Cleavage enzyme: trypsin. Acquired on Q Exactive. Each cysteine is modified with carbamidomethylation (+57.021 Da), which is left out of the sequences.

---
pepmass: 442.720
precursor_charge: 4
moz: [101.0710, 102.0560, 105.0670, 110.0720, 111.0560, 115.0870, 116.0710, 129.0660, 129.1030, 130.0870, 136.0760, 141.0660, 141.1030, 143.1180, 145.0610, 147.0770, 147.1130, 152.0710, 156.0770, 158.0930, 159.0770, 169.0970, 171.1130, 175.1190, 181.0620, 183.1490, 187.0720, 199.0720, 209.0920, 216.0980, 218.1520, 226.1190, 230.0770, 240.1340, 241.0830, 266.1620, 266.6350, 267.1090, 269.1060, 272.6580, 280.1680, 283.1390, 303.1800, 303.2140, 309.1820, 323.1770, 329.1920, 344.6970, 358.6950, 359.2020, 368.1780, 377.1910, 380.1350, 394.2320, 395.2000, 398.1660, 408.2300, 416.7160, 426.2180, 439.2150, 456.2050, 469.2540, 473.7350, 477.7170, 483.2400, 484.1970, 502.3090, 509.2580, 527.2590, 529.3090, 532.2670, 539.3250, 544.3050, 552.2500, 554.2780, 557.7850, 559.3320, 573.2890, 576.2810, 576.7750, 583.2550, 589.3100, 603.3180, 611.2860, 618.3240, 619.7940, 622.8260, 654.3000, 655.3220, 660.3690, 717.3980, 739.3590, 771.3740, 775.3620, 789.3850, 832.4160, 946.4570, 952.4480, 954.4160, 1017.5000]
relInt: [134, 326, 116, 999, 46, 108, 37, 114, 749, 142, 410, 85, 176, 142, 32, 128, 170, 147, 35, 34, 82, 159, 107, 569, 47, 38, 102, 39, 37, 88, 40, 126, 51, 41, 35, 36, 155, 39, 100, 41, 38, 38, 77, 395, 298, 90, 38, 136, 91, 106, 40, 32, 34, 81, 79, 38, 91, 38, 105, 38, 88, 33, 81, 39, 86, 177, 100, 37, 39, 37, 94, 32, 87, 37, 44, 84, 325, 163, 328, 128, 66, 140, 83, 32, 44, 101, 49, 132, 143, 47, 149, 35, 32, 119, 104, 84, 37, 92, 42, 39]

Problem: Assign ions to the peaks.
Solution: y1 = 175.1190; y2 = 303.2140; y4 = 502.3090; y5 = 559.3320; y5(2+) = 280.1680; y6 = 660.3690; y7 = 717.3980; y7(2+) = 359.2020; y8 = 832.4160; y8(2+) = 416.7160; y9 = 946.4570; y9(2+) = 473.7350; y10 = 1017.5000; y10(2+) = 509.2580; y11(2+) = 557.7850; b2 = 216.0980; b4 = 484.1970; b5 = 583.2550; b6 = 654.3000; y1-NH3 = 158.0930; b2-NH3 = 199.0720; int(APA) = 240.1340; int(PAN) = 283.1390; int(PAND) = 398.1660; Q immonium = 101.0710; H immonium = 110.0720

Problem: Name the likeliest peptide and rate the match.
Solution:
1) SQMHVAPANDGTGAQKR [0.99]

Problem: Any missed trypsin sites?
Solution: Cleavage was missed after K16, for a total of 1.

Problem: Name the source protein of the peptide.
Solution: Peroxisomal membrane protein Pmp47 (NCU03556, Q1K4W3), residues 251 to 267.

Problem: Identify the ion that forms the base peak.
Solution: The ion observed at m/z 110.0720 is H immonium. It represents the immonium ion of histidine.